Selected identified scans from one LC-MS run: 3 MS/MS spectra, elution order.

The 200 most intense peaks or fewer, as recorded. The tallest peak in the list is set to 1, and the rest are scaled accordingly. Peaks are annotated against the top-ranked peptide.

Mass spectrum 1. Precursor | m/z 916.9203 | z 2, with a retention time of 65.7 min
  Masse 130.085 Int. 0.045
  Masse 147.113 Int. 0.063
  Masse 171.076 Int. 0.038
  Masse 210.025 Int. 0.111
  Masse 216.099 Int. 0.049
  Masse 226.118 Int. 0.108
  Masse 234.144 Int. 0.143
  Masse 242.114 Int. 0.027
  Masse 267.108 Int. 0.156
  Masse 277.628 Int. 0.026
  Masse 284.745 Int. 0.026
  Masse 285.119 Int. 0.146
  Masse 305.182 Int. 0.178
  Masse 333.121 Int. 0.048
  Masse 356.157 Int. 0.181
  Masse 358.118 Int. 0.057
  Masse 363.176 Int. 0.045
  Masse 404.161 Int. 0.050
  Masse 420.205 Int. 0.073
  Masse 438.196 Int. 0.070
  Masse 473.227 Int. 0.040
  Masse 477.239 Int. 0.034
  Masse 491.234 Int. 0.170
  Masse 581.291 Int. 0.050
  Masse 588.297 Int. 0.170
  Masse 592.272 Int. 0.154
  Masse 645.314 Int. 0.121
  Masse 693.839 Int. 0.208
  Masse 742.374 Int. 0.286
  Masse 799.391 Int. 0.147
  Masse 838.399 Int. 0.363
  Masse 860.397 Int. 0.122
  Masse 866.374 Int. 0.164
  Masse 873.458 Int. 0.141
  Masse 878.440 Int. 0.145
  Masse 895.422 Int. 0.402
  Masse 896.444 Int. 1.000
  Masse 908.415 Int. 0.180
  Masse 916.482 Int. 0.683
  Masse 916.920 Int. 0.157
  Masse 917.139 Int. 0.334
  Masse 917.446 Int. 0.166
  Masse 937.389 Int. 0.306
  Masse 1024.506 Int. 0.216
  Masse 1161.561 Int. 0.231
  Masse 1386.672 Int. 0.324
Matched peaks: 130.085 is y1-NH3, 147.113 is y1, 216.099 is b2, 226.118 is int. PQ, 234.144 is y2, 305.182 is y3, 333.121 is int. TC(cam)A, 358.118 is b3-H2O, 363.176 is int. PQH, 420.205 is y4, 438.196 is int. PGPAD, 473.227 is y5-H2O, 491.234 is int. PQHGA, 581.291 is y13++, 588.297 is y6, 645.314 is y7, 693.839 is y15++, 742.374 is y8, 799.391 is y9, 878.440 is y10-H2O, 896.444 is y10, 908.415 is precursor-NH3++, 916.920 is precursor++, 937.389 is b9, 1024.506 is y12, 1161.561 is y13, 1386.672 is y15
Best match: (carb)-ATC(cam)APQHGAPGPGPADASK [0.85]

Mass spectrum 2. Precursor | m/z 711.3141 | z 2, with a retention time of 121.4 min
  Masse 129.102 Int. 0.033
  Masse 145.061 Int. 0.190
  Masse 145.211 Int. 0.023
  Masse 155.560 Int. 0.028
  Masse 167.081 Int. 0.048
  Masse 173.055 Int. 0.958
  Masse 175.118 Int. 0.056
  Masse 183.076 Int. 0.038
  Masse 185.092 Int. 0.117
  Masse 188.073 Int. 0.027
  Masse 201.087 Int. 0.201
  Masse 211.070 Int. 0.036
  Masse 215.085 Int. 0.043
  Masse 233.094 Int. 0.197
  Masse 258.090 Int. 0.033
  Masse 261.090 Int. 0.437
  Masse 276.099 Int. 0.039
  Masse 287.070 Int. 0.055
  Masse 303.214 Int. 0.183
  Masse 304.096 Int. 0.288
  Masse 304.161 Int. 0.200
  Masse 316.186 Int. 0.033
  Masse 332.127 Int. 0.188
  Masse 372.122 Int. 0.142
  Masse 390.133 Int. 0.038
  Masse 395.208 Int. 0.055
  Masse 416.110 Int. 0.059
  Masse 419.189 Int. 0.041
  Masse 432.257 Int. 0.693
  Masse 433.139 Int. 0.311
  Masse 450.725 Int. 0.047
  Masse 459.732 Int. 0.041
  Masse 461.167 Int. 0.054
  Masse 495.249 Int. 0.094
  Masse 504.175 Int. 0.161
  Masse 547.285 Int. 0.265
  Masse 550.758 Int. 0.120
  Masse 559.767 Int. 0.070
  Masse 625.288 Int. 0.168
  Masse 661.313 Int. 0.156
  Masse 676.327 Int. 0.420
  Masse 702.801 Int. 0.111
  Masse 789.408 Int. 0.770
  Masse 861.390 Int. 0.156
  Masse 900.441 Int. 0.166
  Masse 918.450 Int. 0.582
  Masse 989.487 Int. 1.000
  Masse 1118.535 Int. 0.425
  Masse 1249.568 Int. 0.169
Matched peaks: 129.102 is y1-H2O, 145.061 is a1, 173.055 is b1, 183.076 is int. EA-H2O, 201.087 is int. EA, 233.094 is int. ME-CO, 261.090 is int. ME, 276.099 is a2, 303.214 is y2, 304.096 is b2, 332.127 is int. MEA, 395.208 is y6++, 432.257 is y3, 433.139 is b3, 450.725 is y7-H2O++, 459.732 is y7++, 461.167 is int. MEAE, 495.249 is y8++, 504.175 is b4, 547.285 is y4, 550.758 is y9-H2O++, 559.767 is y9++, 625.288 is y10++, 676.327 is y5, 702.801 is precursor-NH3++, 789.408 is y6, 900.441 is y7-H2O, 918.450 is y7, 989.487 is y8, 1118.535 is y9, 1249.568 is y10
Best match: (carb)-EMEAELEDERK [0.90]

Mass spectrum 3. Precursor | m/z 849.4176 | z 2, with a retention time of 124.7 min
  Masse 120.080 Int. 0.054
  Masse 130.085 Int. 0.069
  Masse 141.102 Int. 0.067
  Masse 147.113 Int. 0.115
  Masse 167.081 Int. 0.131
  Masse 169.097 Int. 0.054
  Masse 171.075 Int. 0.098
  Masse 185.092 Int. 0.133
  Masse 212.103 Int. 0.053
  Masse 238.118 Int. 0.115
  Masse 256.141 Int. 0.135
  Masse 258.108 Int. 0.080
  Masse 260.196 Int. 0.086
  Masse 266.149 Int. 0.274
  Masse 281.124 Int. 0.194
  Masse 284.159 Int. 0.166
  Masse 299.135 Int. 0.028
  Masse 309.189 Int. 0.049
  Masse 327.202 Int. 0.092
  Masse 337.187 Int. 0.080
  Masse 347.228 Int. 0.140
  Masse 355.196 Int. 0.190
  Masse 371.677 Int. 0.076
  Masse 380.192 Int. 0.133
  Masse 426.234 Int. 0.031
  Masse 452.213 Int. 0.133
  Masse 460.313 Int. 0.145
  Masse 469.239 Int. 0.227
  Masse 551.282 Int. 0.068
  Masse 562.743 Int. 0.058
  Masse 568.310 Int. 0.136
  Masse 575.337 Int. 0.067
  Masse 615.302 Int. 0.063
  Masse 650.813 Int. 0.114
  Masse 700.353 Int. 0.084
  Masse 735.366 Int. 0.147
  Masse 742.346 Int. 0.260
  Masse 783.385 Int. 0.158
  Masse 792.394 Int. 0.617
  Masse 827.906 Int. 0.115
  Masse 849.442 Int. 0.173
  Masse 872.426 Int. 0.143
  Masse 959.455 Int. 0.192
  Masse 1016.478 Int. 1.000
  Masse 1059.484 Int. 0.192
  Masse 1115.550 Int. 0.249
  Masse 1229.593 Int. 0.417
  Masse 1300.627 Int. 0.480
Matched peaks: 130.085 is y1-NH3, 147.113 is y1, 167.081 is int. PS-H2O, 185.092 is int. PS, 212.103 is b2, 260.196 is y2, 266.149 is int. PSV-H2O, 281.124 is b3-H2O, 284.159 is int. PSV, 299.135 is b3, 347.228 is y3, 355.196 is int. PSVA, 380.192 is b4-H2O, 460.313 is y4, 469.239 is b5, 568.310 is int. PSVANV, 575.337 is y5, 615.302 is y11++, 650.813 is y12++, 700.353 is y13++, 735.366 is y6, 783.385 is y15-H2O++, 792.394 is y15++, 872.426 is y7, 959.455 is y8, 1016.478 is y9, 1115.550 is y10, 1229.593 is y11, 1300.627 is y12
Best match: (carb)-APSVANVGSHC(cam)DLSLK [0.85]

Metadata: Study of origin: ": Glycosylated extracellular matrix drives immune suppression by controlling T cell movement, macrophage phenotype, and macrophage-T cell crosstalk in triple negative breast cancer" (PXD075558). The biological material was derived from Homo sapiens. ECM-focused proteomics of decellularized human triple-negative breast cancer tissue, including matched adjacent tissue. The enzyme used for digestion was trypsin. Instrument | Q Exactive.